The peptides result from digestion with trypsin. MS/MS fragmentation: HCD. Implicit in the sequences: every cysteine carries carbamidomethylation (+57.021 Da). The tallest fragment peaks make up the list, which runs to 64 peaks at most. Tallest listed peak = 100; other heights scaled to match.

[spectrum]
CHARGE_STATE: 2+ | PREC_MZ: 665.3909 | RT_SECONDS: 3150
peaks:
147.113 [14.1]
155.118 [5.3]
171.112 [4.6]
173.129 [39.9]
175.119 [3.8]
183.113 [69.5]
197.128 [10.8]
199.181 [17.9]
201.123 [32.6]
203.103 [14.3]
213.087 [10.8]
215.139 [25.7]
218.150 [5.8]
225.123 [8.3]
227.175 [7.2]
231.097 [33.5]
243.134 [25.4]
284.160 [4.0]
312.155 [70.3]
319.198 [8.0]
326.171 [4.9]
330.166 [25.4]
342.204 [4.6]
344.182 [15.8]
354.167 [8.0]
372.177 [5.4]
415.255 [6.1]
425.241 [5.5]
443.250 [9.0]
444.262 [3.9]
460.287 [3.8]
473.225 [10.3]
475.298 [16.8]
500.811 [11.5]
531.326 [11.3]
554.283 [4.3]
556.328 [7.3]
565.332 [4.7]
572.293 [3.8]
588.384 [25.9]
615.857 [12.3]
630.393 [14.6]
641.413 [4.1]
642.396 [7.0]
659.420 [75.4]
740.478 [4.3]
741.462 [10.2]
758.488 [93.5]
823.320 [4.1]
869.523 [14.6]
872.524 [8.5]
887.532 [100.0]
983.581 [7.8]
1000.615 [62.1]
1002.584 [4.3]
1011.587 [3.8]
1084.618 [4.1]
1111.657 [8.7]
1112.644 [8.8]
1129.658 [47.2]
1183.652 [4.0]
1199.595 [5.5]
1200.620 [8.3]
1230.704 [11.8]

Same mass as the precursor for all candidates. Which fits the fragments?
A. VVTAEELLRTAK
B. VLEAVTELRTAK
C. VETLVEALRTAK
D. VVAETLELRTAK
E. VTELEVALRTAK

E
How many b and y ions match? 10 for A, 11 for B, 17 for C, 10 for D and 19 for E.

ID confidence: secure
Fragment ions: 147.113 is y1, 171.112 is int VA, 173.129 is a2, 183.113 is b2-H2O, 201.123 is b2, 203.103 is int TE-CO, 213.087 is int TE-H2O, 215.139 is int EL-CO, 218.150 is y2, 225.123 is int EL-H2O, 231.097 is int TE, 243.134 is int EL, 312.155 is b3-H2O, 319.198 is y3, 326.171 is int TEL-H2O, 330.166 is b3, 342.204 is int LEV, 344.182 is int TEL, 354.167 is int ELE-H2O, 372.177 is int ELE, 415.255 is a4, 425.241 is b4-H2O, 443.250 is b4, 473.225 is int TELE, 475.298 is y4, 500.811 is y9²⁺, 554.283 is b5-H2O, 556.328 is y10-H2O²⁺, 565.332 is y10²⁺, 572.293 is b5, 588.384 is y5, 615.857 is y11²⁺, 641.413 is y6-H2O, 642.396 is y6-NH3, 659.420 is y6, 740.478 is y7-H2O, 741.462 is y7-NH3, 758.488 is y7, 869.523 is y8-H2O, 887.532 is y8, 983.581 is y9-NH3, 1000.615 is y9, 1011.587 is b9, 1111.657 is y10-H2O, 1129.658 is y10, 1230.704 is y11